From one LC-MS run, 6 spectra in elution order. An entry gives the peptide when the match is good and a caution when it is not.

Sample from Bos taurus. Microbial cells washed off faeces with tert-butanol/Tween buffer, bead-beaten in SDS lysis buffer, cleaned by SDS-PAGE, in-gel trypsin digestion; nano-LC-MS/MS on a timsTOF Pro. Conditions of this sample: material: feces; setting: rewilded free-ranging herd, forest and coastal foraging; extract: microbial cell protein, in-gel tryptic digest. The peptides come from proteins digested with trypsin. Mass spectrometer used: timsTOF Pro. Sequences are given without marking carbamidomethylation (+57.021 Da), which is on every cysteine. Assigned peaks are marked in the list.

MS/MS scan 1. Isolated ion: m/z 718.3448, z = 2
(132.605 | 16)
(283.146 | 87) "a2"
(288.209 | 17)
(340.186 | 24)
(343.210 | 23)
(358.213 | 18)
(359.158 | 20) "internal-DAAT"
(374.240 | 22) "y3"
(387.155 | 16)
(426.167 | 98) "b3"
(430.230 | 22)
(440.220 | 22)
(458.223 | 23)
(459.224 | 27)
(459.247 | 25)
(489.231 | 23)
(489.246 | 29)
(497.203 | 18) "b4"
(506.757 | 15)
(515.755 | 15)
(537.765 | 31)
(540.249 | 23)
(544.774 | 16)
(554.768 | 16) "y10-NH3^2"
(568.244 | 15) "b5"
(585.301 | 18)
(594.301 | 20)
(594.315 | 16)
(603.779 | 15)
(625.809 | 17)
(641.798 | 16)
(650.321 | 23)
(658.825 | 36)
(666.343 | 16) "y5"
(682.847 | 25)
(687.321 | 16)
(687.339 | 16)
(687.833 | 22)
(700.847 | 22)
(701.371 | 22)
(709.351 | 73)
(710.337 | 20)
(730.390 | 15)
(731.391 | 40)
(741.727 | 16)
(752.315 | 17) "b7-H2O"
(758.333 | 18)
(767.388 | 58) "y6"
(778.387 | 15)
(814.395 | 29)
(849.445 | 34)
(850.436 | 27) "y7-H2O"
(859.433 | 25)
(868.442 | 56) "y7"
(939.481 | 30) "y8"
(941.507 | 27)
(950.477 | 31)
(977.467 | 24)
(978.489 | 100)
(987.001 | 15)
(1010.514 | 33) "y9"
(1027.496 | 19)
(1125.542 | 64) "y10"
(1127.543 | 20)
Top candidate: YFDAATTEYVQK
Reliability: near certain
Could also be: none found
Chemical formula: C66H94N14O22 | Theoretical neutral mass: 1434.6667 Da | Mass error: +5.8 ppm | Protein: Fructose-1,6-bisphosphatase isozyme 2 (FBP2, Q2KJJ9) | Species: Bos taurus

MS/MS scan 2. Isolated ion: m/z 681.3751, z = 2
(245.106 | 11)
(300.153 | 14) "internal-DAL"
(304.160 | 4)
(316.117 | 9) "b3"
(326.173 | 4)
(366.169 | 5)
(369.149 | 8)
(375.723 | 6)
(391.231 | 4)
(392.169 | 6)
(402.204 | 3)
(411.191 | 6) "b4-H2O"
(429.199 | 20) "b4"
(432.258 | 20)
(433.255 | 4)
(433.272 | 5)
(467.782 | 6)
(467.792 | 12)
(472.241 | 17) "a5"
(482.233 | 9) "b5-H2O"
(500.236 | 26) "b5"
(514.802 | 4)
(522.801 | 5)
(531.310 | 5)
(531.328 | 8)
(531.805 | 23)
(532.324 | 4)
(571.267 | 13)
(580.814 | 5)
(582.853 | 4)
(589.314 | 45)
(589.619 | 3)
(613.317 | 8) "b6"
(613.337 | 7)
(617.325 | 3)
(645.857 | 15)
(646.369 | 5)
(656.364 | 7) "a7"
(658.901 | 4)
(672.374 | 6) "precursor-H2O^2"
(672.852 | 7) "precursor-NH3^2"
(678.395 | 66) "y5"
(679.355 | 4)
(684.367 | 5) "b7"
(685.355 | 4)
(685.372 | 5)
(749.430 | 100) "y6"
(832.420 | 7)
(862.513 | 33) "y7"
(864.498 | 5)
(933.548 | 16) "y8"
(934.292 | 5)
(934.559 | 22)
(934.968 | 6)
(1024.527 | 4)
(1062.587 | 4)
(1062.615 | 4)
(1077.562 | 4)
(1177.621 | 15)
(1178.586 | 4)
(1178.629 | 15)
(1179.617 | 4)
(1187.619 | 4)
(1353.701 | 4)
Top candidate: EDALALAREVFK
Reliability: toss-up
Could also be: EDALLAAREVFK (long shot)
These differ by one swap of neighbours.

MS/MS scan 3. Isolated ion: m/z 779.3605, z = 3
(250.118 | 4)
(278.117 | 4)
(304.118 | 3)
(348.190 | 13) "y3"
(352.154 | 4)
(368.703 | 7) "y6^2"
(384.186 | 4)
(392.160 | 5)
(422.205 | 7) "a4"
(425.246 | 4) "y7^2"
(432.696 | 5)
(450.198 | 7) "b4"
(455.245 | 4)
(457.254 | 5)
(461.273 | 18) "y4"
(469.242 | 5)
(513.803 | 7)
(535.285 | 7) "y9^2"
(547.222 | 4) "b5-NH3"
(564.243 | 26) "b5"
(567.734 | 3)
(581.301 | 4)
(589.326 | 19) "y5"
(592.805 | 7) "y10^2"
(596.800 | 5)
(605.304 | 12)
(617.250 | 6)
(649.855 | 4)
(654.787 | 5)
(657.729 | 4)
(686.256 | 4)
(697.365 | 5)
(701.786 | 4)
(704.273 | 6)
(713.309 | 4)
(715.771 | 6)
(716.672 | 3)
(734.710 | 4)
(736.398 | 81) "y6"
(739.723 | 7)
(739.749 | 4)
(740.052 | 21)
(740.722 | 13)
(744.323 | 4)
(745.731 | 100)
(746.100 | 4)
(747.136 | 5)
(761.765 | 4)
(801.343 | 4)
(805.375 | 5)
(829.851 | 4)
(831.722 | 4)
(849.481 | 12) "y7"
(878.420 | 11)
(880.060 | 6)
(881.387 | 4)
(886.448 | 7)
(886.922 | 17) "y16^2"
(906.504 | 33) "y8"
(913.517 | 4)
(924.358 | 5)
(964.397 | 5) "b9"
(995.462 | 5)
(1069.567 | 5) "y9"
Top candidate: ATNYNPSSESTDYGIFQINSK
Reliability: near certain
Could also be: none found
Chemical formula: C101H150N26O38 | Theoretical neutral mass: 2335.0604 Da | Mass error: -0.3 ppm

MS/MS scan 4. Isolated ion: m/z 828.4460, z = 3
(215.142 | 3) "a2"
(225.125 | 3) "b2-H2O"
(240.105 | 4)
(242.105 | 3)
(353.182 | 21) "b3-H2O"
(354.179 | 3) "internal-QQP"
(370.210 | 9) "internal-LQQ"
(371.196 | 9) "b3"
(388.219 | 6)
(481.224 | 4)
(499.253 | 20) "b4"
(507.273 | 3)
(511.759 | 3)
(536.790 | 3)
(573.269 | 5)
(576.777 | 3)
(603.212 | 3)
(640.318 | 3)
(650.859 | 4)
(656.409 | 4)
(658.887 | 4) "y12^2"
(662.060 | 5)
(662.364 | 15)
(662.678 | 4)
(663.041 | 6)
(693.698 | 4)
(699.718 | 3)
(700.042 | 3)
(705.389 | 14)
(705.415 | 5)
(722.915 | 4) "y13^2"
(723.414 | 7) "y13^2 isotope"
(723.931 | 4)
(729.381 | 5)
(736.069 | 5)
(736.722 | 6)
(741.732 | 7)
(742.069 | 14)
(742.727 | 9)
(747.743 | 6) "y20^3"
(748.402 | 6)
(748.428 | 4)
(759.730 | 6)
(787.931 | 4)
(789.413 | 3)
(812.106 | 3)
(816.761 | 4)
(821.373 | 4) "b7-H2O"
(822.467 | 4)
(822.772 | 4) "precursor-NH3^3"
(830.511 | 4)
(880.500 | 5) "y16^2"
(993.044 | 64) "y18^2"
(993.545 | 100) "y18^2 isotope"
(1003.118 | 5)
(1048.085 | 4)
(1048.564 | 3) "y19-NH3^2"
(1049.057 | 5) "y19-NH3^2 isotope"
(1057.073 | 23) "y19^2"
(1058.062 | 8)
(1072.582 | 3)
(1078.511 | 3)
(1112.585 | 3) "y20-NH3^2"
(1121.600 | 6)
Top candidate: ELQQPQDSLQLSLGNALFTKPR
Reliability: toss-up
Could also be: none found

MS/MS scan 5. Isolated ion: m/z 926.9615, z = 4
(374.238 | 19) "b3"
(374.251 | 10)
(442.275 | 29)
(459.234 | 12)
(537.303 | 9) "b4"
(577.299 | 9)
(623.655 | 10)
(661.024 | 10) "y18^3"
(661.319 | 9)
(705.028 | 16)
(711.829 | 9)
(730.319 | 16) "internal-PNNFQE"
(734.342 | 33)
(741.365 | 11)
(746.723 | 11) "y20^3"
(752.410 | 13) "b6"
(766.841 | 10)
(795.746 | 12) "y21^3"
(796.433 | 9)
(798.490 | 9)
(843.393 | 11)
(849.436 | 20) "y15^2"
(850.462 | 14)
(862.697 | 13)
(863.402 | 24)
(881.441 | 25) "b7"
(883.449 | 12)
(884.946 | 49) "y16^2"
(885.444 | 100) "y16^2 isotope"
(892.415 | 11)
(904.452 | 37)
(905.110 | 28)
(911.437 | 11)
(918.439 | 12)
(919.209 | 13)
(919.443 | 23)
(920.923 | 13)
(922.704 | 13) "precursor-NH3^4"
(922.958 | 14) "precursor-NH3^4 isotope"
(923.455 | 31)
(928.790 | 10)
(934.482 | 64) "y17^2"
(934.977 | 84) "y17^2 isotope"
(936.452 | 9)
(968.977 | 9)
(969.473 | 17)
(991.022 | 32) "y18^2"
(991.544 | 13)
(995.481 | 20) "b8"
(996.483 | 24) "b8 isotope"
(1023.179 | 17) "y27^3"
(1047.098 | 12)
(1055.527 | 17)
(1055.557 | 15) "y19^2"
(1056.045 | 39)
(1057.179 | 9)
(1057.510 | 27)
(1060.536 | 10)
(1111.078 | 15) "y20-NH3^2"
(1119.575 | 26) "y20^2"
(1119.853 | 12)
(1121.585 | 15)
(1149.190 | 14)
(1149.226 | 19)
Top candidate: FLLYTNENPNNFQEIVADESTIASSNFKTNRK
Reliability: very likely
Could also be: none found
Chemical formula: C163H250N44O55 | Theoretical neutral mass: 3703.8118 Da | Mass error: +1.4 ppm

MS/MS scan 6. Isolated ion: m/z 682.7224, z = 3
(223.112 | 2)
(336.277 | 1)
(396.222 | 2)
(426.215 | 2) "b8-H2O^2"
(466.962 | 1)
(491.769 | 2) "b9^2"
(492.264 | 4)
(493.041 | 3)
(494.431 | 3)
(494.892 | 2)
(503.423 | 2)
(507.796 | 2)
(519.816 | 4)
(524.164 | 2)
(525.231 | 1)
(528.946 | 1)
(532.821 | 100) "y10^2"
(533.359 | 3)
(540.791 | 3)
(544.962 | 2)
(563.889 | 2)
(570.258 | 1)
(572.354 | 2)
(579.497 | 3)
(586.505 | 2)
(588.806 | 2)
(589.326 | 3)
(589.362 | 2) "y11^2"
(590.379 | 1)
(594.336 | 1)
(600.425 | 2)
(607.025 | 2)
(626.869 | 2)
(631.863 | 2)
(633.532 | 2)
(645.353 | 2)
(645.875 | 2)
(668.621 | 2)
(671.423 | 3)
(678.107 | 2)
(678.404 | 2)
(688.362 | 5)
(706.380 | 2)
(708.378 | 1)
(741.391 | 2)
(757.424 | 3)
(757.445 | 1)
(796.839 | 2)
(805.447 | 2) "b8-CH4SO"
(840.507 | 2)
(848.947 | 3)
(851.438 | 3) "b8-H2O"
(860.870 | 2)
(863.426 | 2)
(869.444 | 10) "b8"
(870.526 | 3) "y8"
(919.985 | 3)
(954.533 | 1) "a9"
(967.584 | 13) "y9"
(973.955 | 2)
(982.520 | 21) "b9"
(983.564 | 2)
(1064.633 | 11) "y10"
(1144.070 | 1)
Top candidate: VKDPPKGM[Oxidation]IPPGTQLVKPK
Reliability: toss-up
Could also be: none found